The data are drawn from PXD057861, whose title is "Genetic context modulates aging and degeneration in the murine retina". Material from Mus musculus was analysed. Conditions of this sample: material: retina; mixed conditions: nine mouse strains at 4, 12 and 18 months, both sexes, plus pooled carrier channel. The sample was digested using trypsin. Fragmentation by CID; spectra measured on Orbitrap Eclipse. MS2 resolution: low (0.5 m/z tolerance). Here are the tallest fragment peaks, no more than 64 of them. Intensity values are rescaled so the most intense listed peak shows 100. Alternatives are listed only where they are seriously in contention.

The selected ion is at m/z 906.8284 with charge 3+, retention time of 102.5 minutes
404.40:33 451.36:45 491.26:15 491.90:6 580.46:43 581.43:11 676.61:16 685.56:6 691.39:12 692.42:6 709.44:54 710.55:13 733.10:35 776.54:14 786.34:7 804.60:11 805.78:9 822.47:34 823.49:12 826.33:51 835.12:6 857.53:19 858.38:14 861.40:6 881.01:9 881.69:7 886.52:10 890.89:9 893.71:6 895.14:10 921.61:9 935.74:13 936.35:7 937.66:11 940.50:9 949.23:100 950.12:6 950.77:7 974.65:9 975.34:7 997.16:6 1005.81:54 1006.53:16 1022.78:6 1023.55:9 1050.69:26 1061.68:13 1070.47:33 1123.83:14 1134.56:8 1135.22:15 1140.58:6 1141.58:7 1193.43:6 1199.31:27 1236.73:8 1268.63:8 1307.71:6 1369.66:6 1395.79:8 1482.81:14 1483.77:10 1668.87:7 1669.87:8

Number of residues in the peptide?
Length: 20 residues.

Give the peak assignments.
y1 +K[TMTpro] 451.36, y2 +E 580.46, y3 +E 709.44, y4 +L 822.47, y5 +V 921.61, y6 +E 1050.69, y8 +SV 1236.73, b1 +[TMTpro]-V 404.40, b2 +S 491.26, b6 857.53, b9 +PGE 1140.58, b10 +Q 1268.63, b11 +T 1369.66, b11^2 685.56, b12 +L 1482.81, b14 +SV 1668.87, b14^2 835.12, b16^2 +EV 949.23, b17^2 +L 1005.81, b18^2 +E 1070.47, b19^2 +E 1134.56, y3-H2O 691.39, y4-H2O 804.60, b11-H2O^2 676.61, b12-H2O^2 733.10, b13-H2O^2 776.54, b14-H2O^2 826.33, y2 M+1 581.43, y3 M+1 710.55, y4 M+1 823.49, b6 M+1 858.38, b12 M+1 1483.77, b14 M+1 1669.87

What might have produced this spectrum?
[TMTpro]-VSPGPDPGEQTLSVEVLEEK[TMTpro], 99%